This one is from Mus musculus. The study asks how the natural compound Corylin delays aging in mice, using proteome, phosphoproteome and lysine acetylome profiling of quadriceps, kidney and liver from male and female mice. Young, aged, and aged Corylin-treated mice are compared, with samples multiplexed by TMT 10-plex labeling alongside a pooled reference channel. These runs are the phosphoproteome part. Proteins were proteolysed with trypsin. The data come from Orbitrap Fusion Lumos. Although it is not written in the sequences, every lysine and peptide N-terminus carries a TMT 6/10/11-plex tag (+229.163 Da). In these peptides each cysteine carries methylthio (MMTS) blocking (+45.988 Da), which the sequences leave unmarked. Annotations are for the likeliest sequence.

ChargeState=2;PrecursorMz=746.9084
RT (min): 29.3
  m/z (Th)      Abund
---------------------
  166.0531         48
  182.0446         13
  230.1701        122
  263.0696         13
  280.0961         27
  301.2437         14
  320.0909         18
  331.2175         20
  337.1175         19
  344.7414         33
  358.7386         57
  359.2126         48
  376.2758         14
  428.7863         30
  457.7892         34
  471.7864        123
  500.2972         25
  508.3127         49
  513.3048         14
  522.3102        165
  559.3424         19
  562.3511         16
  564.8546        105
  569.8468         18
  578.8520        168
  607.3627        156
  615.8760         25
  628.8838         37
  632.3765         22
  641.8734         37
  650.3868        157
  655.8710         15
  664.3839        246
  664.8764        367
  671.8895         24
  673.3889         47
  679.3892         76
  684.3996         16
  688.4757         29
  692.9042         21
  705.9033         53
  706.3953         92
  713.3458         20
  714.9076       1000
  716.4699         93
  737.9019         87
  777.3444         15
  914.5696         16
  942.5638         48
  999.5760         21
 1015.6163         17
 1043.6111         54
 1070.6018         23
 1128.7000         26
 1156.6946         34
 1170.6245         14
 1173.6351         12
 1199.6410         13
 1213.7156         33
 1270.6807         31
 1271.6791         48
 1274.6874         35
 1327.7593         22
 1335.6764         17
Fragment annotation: 166.0531 y(1) | 280.0961 y(2) | 337.1175 y(3) | 777.3444 y(7) | 359.2126 b(1) | 716.4699 b(2) | 942.5638 b(4) | 471.7864 b(4)++ | 1043.6111 b(5) | 522.3102 b(5)++ | 1156.6946 b(6) | 578.8520 b(6)++ | 1213.7156 b(7) | 607.3627 b(7)++ | 1327.7593 b(8) | 664.3839 b(8)++ | 263.0696 y(2)-NH3 | 320.0909 y(3)-NH3 | 713.3458 y(7)-CH4SO | 1070.6018 y(8)-CH4SO | 513.3048 b(5)-H2O++ | 569.8468 b(6)-H2O++ | 655.8710 b(8)-NH3++ | 331.2175 a(1) | 688.4757 a(2) | 914.5696 a(4) | 1015.6163 a(5) | 1128.7000 a(6) | 714.9076 precursor-CH4SO++ | 737.9019 precursor-H2O++ | 230.1701 whole tag
Plausible peptides: {"EKPETLGNM[Oxidation]": 0.99}
Modifications: oxidation on M9
Molecular formula: C58[13C]8H111N13[15N]2O21S
Monoisotopic mass: 1491.8009 Da
Precursor mass error: +0.9 ppm
Matched intensity: 63%
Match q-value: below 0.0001
Protein: Large ribosomal subunit protein uL3-like (Rpl3l, E9PWZ3)
Neutral mass: 1491.802 Da
Residues whose order the peaks leave open: P3-E4